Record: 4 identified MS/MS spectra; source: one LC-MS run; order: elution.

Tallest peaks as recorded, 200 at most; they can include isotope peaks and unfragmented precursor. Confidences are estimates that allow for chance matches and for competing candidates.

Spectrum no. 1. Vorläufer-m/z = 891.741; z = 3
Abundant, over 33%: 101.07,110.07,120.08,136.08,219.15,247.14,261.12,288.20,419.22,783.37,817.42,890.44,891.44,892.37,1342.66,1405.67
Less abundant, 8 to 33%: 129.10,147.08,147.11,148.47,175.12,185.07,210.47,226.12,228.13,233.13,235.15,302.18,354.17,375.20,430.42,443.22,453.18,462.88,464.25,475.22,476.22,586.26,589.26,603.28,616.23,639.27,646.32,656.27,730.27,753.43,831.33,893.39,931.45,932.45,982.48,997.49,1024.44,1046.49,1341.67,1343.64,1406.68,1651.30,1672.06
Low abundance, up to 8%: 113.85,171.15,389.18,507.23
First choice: ADEHYNTPINSSC(cam)SVTLHQDDLR isolated at M+1
Estimated probability: 90%
Other contenders: none in contention
PTMs: carbamidomethylation on C13
Annotated peaks: 175.12 y1; 288.20 y2; 646.32 y5; 783.37 y6; 997.49 y8; 1343.64 y11; 453.18 b4; 616.23 b5; 730.27 b6; 831.33 b7; 1024.44 b9-NH3; 101.07 immonium Q; 110.07 immonium H; 136.08 immonium Y

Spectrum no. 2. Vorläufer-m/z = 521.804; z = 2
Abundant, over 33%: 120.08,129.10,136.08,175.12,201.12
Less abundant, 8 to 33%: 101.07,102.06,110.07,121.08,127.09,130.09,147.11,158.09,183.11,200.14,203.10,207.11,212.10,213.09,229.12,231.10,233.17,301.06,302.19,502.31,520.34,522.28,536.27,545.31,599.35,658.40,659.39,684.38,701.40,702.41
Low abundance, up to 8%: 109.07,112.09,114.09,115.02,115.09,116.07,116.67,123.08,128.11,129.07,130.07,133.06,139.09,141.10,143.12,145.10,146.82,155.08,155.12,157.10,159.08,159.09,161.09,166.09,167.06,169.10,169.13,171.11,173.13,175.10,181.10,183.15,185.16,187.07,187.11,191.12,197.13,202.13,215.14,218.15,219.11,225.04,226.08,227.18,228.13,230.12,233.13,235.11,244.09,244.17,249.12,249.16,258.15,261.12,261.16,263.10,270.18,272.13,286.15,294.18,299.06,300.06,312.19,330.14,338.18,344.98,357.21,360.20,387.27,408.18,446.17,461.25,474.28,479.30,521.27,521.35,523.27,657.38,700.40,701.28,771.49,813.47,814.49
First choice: DLLGVAK(carb)QR
Estimated probability: 90%
Other contenders: none in contention
PTMs: carbamylation on K7
Annotated peaks: 175.12 y1; 474.28 y3; 545.31 y4; 701.40 y6; 814.49 y7; 229.12 b2; 158.09 y1-NH3; 286.15 y2-NH3; 684.38 y6-NH3; 201.12 a2; 228.13 GVA internal; 101.07 immonium Q; 112.09 immonium R-NH3; 202.13 a2+i; 230.12 b2+i; 702.41 y6+i

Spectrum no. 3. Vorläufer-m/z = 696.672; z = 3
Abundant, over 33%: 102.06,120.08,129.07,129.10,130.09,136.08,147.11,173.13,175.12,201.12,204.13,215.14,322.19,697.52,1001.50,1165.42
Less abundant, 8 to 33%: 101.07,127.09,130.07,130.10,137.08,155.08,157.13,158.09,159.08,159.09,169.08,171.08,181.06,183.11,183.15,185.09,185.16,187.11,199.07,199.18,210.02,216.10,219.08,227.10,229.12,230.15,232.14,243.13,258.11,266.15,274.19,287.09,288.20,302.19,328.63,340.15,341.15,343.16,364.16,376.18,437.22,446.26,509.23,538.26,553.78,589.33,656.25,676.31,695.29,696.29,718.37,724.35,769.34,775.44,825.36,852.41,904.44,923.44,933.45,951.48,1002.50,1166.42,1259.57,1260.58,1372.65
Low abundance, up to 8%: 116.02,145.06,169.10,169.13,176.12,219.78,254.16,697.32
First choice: TNPESGKIEEPWESVEVR isolated at M+2
Estimated probability: 85%
Other contenders: TN(deam)PESGKIEEPWESVEVR isolated at M+1 (15%)
PTMs: none
Annotated peaks under the best match: 175.12 y1; 274.19 y2; 589.33 y5; 718.37 y6; 904.44 y7; 1001.50 y8; 1259.57 y10; 1372.65 y11; 216.10 b2; 158.09 y1-NH3; 243.13 y4-NH3²⁺; 199.07 b2-NH3; 676.31 b12-NH3²⁺; 102.06 immonium E; 159.09 immonium W; 176.12 y1+i; 1002.50 y8+i; 1260.58 y10+i

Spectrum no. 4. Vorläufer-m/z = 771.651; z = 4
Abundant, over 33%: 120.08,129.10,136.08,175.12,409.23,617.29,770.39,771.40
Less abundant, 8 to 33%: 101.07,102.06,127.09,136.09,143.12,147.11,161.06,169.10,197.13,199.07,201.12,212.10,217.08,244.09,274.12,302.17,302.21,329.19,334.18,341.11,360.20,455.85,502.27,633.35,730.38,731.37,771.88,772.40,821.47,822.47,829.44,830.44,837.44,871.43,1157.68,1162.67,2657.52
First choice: ENDEEGKPLPNLQVPHETLLVLDAAQGR isolated at M+1
Estimated probability: 85%
Other contenders: none in contention
PTMs: none
Annotated peaks: 175.12 y1; 360.20 y3; 502.27 y5; 617.29 y6; 730.38 y7; 829.44 y8; 244.09 b2; 341.11 b3-H2O; 102.06 a1; 771.40 p⁴⁺; 101.07 immonium Q; 830.44 y8+i

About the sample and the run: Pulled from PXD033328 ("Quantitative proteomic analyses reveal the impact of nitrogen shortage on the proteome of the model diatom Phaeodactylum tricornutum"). The sample derives from Phaeodactylum tricornutum. Sample details: strain: Pt1 CCMP2561; material: cells; time: 7 days. The proteins had been digested by trypsin. Run on Q Exactive HF, fragmented with HCD.